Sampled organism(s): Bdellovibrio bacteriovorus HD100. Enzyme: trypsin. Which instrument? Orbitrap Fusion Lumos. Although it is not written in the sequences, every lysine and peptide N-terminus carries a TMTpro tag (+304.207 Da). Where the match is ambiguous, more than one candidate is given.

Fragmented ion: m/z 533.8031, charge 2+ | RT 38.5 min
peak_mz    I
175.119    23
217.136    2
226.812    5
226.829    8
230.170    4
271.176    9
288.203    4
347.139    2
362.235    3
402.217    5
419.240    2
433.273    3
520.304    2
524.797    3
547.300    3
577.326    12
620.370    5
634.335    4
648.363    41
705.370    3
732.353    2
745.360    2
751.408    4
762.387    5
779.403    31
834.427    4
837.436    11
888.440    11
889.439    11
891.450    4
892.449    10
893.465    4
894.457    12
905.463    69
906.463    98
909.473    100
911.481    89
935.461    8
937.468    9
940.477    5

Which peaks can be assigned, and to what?
175.119  y1
288.203  y2
419.240  y3
547.300  y5
634.335  y6
705.370  y7
362.235  b1
433.273  b2
520.304  b3
577.326  b4
648.363  b5
779.403  b6
271.176  y2-NH3
402.217  y3-NH3
620.370  a5
751.408  a6
524.797  precursor-H2O^2+
347.139  int(SGAM)

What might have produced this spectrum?
1) GASGAMIR - 99%

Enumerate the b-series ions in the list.
b1, b2, b3, b4, b5 and b6.

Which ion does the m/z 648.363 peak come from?
The peak at m/z 648.363 comes from b5, that is, the first 5 residues (GASGA), charge 1+.

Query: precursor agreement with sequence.
The calculated m/z comes out at 533.8036, for an error of -0.8 ppm.

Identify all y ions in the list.
y1, y2, y3, y5, y6 and y7.